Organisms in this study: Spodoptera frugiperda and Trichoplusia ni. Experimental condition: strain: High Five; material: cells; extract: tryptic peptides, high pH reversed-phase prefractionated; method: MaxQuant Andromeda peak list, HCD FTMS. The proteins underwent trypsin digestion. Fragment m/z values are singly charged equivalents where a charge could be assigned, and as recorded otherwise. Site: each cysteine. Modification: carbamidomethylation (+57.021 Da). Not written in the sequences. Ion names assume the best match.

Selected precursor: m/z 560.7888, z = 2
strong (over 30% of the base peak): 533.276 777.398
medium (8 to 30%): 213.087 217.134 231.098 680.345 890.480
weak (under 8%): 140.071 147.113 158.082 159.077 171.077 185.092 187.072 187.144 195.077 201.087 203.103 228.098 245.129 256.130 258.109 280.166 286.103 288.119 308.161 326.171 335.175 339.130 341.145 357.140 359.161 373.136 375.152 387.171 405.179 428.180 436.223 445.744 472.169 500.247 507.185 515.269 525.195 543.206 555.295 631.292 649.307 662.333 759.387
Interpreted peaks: {"y1 +K": 147.113, "y3 +GM": 335.175, "y4 +T": 436.223, "y5 +P": 533.276, "y6 +F": 680.345, "y7 +P": 777.398, "y8 +L": 890.480, "y8++": 445.744, "b2 +ET": 231.098, "y5-H2O": 515.269, "y6-H2O": 662.333, "y7-H2O": 759.387, "b2-H2O": 213.087, "b3-H2O": 326.171, "a2": 203.103, "internal TG": 159.077, "internal PF-CO": 217.134, "internal PF": 245.129, "internal PTG": 256.130, "internal PTGM": 387.171, "internal PFPTG": 500.247, "internal PFPTGM": 631.292}
Ranked matches:
1) ETLPFPTGMK [firm]
Modified residues: none
Calculated mass: 1119.5634 Da
Precursor mass error: -0.3 ppm
Share of listed intensity explained: 82%
Cleavages seen: 7 of 9
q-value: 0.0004
Source protein: Uncharacterized protein LOC113494674 (LOC113494674, A0A7E5VKN5)
Protein positions: 246-255
Protein's organism: Trichoplusia ni
Precursor neutral mass: 1119.563 Da